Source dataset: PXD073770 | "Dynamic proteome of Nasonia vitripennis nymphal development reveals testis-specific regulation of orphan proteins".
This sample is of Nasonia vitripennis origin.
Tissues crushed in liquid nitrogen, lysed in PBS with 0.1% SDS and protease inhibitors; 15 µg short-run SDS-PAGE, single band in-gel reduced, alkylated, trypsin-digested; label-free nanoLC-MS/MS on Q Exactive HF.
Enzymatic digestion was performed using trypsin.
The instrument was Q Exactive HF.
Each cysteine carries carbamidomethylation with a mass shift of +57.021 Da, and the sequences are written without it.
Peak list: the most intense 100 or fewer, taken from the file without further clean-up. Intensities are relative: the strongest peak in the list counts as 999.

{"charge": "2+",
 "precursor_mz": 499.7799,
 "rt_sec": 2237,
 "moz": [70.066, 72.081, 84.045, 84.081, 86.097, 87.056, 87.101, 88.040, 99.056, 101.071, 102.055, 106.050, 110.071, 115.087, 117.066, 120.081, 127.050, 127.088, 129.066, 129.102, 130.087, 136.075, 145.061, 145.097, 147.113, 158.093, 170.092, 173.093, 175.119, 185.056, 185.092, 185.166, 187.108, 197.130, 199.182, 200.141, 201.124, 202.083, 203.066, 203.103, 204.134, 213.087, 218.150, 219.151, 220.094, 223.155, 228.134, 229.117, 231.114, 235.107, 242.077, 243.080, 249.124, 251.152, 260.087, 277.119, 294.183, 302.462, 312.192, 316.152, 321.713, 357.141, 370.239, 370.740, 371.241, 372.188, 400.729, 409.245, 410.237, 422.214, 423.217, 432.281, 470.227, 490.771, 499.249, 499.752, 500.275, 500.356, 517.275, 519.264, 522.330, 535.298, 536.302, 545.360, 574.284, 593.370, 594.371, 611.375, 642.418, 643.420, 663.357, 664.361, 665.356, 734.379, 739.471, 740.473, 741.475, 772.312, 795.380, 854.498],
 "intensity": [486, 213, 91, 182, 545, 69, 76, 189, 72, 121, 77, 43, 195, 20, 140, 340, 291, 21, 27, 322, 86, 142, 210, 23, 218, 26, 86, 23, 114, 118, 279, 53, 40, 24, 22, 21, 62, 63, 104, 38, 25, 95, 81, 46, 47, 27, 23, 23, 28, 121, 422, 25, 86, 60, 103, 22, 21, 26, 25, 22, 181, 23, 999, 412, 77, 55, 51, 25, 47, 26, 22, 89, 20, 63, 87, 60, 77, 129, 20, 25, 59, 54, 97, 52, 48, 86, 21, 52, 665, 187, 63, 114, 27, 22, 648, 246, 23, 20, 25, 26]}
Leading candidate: GSDPPITLAK
Assignment confidence: 0.99
Competing matches: none in contention
Modified residues: none
Elemental formula: C44H75N11O15
Error: +0.8 ppm
Explained intensity: 68%
Organism: Nasonia vitripennis
Labelled peaks: 147.113 (y1 +K), 218.150 (y2 +A), 432.281 (y4 +TL), 545.360 (y5 +I), 642.418 (y6 +P), 321.713 (y6++), 739.471 (y7 +P), 370.239 (y7++), 854.498 (y8 +D), 145.061 (b2 +GS), 260.087 (b3 +D), 357.141 (b4 +P), 129.102 (y1-H2O), 130.087 (y1-NH3), 200.141 (y2-H2O), 201.124 (y2-NH3), 127.050 (b2-H2O), 242.077 (b3-H2O), 117.066 (a2), 490.771 (precursor-H2O++), 185.056 (int SD-H2O), 185.092 (int DP-CO), 203.066 (int SD), 213.087 (int DP), 294.183 (int PIT-H2O), 312.192 (int PIT), 409.245 (int PPIT), 522.330 (int PPITL), 70.066 (immonium P), 84.081 (immonium K-NH3), 86.097 (immonium L/I), 88.040 (immonium D), 87.101 (immonium L/I iso1), 243.080 (b3-H2O iso1), 370.740 (y7++ iso1), 371.241 (y7++ iso2), 643.420 (y6 iso1), 740.473 (y7 iso1), 741.475 (y7 iso2)